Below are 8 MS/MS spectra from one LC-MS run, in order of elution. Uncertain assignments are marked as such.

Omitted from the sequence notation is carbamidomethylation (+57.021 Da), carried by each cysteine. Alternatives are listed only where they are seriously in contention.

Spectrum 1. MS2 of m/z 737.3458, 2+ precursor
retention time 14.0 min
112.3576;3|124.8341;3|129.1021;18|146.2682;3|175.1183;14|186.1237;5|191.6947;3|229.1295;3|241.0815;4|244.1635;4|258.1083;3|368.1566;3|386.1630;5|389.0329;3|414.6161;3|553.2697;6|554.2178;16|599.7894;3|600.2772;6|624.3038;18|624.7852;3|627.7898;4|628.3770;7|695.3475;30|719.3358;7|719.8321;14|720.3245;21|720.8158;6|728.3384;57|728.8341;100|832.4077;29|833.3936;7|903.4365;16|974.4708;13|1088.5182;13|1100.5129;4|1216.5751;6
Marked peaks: no ion series assigned
Peptide candidates: unassigned

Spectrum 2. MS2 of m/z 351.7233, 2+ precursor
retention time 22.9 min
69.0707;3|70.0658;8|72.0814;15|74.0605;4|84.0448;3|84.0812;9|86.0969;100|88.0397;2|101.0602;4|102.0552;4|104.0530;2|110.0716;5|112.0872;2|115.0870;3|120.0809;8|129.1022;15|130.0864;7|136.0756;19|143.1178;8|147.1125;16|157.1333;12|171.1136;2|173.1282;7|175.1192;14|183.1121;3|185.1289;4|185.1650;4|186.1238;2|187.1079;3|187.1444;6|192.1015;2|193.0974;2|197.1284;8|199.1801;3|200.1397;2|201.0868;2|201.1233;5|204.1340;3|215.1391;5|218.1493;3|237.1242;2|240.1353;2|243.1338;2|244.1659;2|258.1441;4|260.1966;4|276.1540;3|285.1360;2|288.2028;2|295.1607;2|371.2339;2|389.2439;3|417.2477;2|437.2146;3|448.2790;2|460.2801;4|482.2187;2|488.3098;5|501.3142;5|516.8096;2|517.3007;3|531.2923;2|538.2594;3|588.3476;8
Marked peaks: no ion series assigned
Peptide candidates: unassigned

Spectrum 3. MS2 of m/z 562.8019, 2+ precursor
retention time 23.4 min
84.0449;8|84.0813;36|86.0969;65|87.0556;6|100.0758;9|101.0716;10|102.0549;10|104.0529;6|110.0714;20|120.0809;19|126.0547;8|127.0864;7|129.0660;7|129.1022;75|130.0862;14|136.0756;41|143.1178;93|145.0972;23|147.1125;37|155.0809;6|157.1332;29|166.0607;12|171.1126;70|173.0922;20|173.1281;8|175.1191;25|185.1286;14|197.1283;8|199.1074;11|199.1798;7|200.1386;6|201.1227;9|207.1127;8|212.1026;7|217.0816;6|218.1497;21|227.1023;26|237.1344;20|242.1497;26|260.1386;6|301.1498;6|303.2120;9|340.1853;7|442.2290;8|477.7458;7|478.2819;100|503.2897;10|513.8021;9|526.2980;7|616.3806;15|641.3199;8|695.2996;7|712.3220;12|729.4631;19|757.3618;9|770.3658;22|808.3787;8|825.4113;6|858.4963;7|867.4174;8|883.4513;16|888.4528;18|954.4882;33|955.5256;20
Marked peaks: no ion series assigned
Peptide candidates: no peptide assigned

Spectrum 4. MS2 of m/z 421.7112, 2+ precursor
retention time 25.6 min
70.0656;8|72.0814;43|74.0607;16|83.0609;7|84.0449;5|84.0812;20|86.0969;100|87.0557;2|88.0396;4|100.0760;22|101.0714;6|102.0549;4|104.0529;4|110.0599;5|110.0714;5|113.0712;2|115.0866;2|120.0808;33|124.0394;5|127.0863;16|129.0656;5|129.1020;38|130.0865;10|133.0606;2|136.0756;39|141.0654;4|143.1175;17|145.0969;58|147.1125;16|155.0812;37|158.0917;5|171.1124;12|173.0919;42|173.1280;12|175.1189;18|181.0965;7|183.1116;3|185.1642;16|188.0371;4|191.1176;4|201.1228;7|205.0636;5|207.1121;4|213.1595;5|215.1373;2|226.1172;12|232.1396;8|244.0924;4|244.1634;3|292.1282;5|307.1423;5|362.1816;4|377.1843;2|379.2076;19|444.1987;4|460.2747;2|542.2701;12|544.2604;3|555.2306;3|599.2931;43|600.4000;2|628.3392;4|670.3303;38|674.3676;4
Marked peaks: no ion series assigned
Peptide candidates: no confident match

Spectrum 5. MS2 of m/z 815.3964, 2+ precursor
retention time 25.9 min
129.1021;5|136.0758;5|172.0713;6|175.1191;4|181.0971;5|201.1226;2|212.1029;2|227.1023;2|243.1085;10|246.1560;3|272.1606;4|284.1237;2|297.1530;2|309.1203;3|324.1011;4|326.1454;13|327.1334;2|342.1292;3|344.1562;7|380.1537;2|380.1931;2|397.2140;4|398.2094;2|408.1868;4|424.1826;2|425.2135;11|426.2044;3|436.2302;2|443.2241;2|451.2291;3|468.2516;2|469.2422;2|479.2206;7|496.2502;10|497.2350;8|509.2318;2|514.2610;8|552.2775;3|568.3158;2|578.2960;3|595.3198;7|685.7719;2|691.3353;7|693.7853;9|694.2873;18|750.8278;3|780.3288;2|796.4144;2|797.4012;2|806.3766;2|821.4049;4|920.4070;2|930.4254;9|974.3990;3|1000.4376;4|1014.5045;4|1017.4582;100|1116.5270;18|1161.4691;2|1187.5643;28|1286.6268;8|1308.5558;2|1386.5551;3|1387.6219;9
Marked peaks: no ion series assigned
Peptide candidates: none found

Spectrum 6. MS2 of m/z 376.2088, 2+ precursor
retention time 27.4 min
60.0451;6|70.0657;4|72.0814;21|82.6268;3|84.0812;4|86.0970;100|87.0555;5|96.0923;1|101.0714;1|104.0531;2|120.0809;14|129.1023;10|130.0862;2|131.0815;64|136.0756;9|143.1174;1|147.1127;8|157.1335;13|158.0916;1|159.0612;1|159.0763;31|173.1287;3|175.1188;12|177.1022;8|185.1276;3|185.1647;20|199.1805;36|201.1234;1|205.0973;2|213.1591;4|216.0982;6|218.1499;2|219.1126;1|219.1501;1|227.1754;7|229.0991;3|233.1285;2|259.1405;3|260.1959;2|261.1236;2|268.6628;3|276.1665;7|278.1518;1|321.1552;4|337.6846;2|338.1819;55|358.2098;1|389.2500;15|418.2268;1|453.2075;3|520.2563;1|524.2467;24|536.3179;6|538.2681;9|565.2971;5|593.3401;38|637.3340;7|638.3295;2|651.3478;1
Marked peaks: y1 = 175.1188 | y2 = 276.1665 | y3 = 389.2500 | y4 = 536.3179 | y4^2+ = 268.6628 | y5 = 593.3401 | b2 = 159.0763 | b3 = 216.0982 | y1-NH3 = 158.0916 | y2-NH3 = 259.1405 | a1 = 60.0451 | a2 = 131.0815 | GF-CO internal = 177.1022 | GF internal = 205.0973 | immonium L/I = 86.0970 | immonium F = 120.0809
Peptide candidates:
1. SAGFLTR [75%]

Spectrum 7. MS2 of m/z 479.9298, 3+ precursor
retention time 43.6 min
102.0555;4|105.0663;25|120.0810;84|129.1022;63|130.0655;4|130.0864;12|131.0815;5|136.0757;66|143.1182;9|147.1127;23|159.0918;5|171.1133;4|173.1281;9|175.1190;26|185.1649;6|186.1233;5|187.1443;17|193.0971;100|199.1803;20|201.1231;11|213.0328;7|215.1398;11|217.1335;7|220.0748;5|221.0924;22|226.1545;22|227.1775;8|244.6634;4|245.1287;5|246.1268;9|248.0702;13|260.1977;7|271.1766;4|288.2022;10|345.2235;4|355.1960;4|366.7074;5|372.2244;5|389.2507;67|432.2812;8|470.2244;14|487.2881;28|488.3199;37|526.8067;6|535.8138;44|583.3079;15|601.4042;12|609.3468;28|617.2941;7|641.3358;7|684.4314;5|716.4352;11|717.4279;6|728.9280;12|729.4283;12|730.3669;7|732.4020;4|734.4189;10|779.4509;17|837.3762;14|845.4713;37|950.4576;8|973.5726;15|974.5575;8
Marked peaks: y1 = 175.1190 | y2 = 288.2022 | y3 = 389.2507 | y8 = 973.5726 | y8^2+ = 487.2881 | y9^2+ = 535.8138 | y10^2+ = 609.3468 | b2 = 221.0924 | y2-NH3 = 271.1766 | y3-NH3 = 372.2244 | y3-H2O^2+ = 186.1233 | y9-H2O^2+ = 526.8067 | a2 = 193.0971 | TL-CO internal = 187.1443 | TL internal = 215.1398 | FP-CO internal = 217.1335 | FP internal = 245.1287 | immonium E = 102.0555 | immonium F = 120.0810 | immonium Y = 136.0757
Peptide candidates:
1. GYFPVEDLKTLR [90%]
Modified residues: none; Precursor mass error: +0.8 ppm; Residues whose order the peaks leave open: G1-Y2, V5-K9

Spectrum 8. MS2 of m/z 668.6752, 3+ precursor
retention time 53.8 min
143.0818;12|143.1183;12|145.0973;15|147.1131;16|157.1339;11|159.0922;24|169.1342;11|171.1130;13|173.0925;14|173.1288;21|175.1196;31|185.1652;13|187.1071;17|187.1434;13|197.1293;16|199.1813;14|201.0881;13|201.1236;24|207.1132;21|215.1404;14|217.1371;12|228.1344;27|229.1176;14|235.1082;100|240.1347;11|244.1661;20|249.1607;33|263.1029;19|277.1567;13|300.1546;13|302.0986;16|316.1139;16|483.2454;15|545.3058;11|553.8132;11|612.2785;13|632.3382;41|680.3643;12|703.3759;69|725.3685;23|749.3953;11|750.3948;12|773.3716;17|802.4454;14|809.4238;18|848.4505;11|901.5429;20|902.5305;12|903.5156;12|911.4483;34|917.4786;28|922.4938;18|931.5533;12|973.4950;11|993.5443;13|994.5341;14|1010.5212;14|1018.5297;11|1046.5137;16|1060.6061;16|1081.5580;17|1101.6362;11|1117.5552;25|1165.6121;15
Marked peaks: no ion series assigned
Peptide candidates: no confident match

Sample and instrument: Digested with trypsin.